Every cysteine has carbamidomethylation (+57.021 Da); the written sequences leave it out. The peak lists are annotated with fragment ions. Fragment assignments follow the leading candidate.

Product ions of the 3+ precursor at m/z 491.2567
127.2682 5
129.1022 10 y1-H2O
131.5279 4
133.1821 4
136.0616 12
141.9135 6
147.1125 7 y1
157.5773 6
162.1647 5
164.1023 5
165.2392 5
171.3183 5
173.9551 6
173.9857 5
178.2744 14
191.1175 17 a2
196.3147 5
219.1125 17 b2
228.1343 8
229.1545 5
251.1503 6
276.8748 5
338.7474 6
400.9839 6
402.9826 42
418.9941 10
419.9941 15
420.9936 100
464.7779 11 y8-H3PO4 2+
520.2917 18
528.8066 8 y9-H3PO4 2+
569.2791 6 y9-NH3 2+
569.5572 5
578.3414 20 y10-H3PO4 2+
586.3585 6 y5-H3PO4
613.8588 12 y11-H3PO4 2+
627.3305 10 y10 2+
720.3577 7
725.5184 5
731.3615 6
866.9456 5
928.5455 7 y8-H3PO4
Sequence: FAVQVDKVT[+79.9663]KEK
Reliability: secure, 99%
Modifications: phosphorylation on T9 | Theoretical neutral mass: 1470.7483 Da | Mass error: -0.1 ppm | Intensity explained: 28% | Residues whose order the peaks leave open: F1-A2, V3-E11

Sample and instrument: Organisms in this study: Saccharomyces cerevisiae and Homo sapiens. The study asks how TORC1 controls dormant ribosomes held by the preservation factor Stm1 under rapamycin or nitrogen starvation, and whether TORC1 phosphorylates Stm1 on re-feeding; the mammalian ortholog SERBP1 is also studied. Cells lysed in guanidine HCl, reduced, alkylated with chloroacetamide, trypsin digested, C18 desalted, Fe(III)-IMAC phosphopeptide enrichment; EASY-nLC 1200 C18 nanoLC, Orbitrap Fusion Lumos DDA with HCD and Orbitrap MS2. Recorded for this sample: extract: phosphopeptides (Fe(III)-IMAC enrichment). The spectra were recorded on Orbitrap Fusion Lumos.